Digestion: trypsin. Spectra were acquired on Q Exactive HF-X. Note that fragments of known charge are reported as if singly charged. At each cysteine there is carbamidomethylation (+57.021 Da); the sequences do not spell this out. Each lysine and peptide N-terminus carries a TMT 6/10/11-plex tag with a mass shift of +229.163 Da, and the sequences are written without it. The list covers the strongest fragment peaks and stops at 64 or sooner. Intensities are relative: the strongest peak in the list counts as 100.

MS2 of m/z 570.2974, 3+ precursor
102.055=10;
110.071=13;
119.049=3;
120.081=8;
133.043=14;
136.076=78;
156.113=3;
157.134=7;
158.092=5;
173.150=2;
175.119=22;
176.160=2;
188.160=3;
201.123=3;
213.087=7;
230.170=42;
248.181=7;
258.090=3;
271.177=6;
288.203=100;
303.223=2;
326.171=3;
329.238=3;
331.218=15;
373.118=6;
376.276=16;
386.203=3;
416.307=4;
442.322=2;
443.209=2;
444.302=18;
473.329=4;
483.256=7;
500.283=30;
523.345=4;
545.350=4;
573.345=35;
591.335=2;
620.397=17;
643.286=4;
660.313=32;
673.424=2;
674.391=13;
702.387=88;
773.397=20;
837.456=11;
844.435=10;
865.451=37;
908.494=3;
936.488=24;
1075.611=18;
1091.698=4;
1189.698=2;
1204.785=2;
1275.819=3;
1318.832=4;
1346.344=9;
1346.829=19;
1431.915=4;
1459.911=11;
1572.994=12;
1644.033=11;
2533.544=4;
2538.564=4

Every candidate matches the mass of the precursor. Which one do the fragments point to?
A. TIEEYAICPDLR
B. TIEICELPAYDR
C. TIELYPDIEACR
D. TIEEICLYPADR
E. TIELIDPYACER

Option A: TIEEYAICPDLR. The counts of b and y ions that match are 12 for A, 4 for B, 4 for C, 5 for D and 4 for E.

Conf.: 0.99
Assigned peaks: y2 (288.203); b4 (702.387); Imm-Y (136.076); tag ion (230.170); b5 (865.451); b3 (573.345); y5 (660.313); y4 (500.283); b6 (936.488); y1 (175.119); y6 (773.397); b2 (444.302); b1 (331.218); Imm-C(cam) (133.043); a4 (674.391); a5 (837.456); y7 (844.435); Imm-E (102.055); y4-NH3 (483.256); internal PD (213.087); y2-NH3 (271.177); internal CPD (373.118); y1-NH3 (158.092); a2 (416.307); a3 (545.350); y5-NH3 (643.286); internal PDL (326.171); a6 (908.494); y3-NH3 (386.203); internal CP (258.090); a1 (303.223)